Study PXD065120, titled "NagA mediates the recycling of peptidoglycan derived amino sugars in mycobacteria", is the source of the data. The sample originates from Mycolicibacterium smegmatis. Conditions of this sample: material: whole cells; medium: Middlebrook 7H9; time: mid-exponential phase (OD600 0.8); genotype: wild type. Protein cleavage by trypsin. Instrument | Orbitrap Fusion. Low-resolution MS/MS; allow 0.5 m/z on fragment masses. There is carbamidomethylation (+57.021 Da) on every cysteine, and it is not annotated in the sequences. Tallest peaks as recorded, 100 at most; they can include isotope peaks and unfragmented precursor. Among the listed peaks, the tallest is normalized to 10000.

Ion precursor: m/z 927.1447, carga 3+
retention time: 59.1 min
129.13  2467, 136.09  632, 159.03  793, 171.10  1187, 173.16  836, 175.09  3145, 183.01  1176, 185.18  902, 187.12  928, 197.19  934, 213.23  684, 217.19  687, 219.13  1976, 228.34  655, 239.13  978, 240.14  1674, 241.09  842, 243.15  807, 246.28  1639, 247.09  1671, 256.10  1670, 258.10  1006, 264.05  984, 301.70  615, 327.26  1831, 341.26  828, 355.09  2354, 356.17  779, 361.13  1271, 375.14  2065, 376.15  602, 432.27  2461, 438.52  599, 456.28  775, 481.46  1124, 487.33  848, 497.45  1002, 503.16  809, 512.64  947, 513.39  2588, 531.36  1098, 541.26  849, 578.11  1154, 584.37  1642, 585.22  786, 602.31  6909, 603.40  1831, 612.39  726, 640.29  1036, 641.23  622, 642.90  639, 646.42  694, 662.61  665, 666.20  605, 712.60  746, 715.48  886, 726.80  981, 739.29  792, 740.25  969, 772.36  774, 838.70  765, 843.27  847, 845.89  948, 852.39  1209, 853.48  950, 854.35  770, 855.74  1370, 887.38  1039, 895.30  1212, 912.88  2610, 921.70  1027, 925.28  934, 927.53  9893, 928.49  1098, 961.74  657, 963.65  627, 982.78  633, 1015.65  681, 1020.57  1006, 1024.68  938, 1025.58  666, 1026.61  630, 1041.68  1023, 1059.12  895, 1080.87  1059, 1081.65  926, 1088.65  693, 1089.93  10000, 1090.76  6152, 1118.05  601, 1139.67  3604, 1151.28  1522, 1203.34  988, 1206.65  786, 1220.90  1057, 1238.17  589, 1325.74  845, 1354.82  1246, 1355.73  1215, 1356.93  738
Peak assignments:
  175.09 y1
  246.28 y2
  432.27 y4
  531.36 y5
  715.48 y7
  852.39 y8
  247.09 b2
  503.16 b4
  1206.65 y11-NH3
  219.13 a2
  375.14 b3 or y3
  584.37 b5-H2O or y6-H2O
  602.31 y6 or b5
  726.80 y20^3+ or b19^3+
  1089.93 y20^2+ or b19^2+
  1203.34 y22^2+ or b22^2+
  159.03 immonium W
Best match: DMQKVPSAVWVVDTNKEHIAVGEAR
Assignment confidence: very strong
Close rivals: none found
Modifications: none | Mass error: -0.0 ppm | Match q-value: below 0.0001 | From protein: Small ribosomal subunit protein uS2 (rpsB, A0QVB8) | Residues: 153-177 | Precursor neutral mass: 2778.412 Da | Order taken from the database: D1-M2, Q3-K4, V5-E17, I19-A20, G22-E23